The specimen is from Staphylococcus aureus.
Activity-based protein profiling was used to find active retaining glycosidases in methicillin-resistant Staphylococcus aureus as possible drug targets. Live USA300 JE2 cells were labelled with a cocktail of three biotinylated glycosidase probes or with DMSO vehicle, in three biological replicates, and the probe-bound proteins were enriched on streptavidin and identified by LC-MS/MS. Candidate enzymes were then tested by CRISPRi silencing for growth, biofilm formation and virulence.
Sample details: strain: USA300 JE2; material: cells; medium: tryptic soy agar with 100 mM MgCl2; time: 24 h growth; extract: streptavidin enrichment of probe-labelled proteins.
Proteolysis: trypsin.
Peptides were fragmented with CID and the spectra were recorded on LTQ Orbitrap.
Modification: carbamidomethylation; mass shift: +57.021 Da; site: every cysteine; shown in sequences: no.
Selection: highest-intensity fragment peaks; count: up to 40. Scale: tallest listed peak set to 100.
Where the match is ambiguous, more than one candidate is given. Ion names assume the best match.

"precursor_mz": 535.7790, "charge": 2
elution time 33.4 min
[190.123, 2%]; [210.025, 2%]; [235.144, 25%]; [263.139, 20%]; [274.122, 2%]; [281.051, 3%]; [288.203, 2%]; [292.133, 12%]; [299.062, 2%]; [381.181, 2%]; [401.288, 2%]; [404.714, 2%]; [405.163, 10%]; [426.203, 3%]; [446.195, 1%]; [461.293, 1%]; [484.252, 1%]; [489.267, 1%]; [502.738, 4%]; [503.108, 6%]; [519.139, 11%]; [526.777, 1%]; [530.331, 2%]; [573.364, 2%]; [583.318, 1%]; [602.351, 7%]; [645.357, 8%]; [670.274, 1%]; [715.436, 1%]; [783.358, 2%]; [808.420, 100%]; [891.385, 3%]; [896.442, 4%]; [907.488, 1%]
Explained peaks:
235.144,a2
263.139,b2
288.203,y2
401.288,y3
404.714,y6++
426.203,b3
526.777,parent-H2O++
530.331,y4
645.357,y5
670.274,b5
783.358,b6
808.420,y6
896.442,b7
907.488,y7
Possible sequences:
#1 YVYDELLR (prob. 99%)
Modifications: none
Calculated monoisotopic mass: 1069.5444 Da
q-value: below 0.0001
Precursor neutral mass: 1069.543 Da
Residues whose order the peaks leave open: none